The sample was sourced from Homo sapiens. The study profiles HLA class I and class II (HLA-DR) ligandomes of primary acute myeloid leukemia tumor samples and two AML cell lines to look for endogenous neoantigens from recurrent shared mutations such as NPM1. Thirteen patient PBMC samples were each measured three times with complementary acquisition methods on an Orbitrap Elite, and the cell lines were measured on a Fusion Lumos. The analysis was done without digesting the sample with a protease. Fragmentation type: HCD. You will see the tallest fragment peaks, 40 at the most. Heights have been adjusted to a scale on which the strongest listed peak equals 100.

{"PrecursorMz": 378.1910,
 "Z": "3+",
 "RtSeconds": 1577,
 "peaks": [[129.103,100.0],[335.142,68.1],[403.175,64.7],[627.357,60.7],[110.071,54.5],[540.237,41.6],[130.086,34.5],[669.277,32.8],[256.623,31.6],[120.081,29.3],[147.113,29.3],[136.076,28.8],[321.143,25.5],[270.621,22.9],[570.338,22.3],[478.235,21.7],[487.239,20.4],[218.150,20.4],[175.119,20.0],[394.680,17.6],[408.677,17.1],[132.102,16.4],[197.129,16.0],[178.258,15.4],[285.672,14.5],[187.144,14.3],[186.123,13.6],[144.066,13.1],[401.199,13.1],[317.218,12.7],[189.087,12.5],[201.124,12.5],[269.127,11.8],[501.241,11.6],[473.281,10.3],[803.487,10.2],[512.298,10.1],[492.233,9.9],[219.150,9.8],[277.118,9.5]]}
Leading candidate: RMDHEFVAK, 99%
Calculated monoisotopic mass: 1131.5495 Da; Precursor error: +1.5 ppm; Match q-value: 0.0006; Neutral mass: 1131.551 Da; Residues whose order the peaks leave open: R1-D3
Annotated peaks:
| m/z | ion |
|---|---|
| 129.103 | y1-H2O |
| 335.142 | b5²⁺ |
| 403.175 | b3 |
| 110.071 | Imm-H |
| 540.237 | b4 |
| 130.086 | y1-NH3 |
| 669.277 | b5 |
| 120.081 | Imm-F |
| 147.113 | y1 |
| 270.621 | b4²⁺ |
| 218.150 | y2 |
| 408.677 | b6²⁺ |
| 317.218 | y3 |
| 201.124 | y2-NH3 |
| 277.118 | int EF |